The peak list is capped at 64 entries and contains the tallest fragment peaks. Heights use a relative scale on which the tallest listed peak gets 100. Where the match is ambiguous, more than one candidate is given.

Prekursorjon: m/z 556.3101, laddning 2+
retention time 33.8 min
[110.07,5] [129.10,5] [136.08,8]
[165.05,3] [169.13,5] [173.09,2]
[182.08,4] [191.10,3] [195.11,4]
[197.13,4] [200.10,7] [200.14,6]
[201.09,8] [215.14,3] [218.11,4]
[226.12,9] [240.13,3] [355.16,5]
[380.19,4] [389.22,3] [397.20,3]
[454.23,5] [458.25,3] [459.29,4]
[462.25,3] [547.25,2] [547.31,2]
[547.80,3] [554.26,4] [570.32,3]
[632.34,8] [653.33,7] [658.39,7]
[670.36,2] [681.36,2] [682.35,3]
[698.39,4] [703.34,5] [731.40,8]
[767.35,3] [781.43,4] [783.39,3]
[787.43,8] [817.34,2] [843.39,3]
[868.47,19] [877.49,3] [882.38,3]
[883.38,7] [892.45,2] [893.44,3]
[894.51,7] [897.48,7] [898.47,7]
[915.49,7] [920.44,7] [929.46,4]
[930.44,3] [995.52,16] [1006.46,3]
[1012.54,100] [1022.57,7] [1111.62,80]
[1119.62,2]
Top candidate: VPQEAQKIQA
Posterior probability: 0.99
Mods: none | Molecular formula: C48H82N14O16 | Error: +2.1 ppm | Share of listed intensity explained: 68% | Backbone bonds with an ion: 8 of 9 | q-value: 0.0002 | Source protein: Utrophin (UTRN, P46939) | Protein positions: 1373-1382 | Organism: Homo sapiens | Neutral mass: 1110.606 Da | Order taken from the database: A5-Q6
Fragment annotation: 169.13 (a2); 197.13 (b2); 200.10 (y2-H2O); 201.09 (y2-NH3); 218.11 (y2); 226.12 (int PQ); 355.16 (int PQE); 454.23 (b4); 458.25 (y8(2+)); 459.29 (y4); 547.31 (precursor-H2O(2+)); 547.80 (precursor-NH3(2+)); 554.26 (int PQEAQ); 570.32 (y5-NH3); 653.33 (b6); 658.39 (y6); 682.35 (int PQEAQK); 781.43 (b7); 787.43 (y7); 894.51 (b8); 897.48 (y8-H2O); 898.47 (y8-NH3); 915.49 (y8); 995.52 (y9-NH3); 1012.54 (y9); 1022.57 (b9); 1111.62 (precursor)

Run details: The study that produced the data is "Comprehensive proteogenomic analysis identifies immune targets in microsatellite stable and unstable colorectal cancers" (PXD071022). The biological source of the sample is Homo sapiens. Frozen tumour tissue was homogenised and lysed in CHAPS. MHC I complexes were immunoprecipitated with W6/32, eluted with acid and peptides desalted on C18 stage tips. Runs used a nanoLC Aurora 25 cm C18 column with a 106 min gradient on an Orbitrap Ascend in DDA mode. Conditions of this sample: material: primary tumor tissue (large intestine); clinical group: mucinous adenocarcinoma; extract: HLA class I peptides (W6/32 immunoprecipitation). Data were acquired on peptides that had not been treated with a protease. The instrument used was Orbitrap Ascend.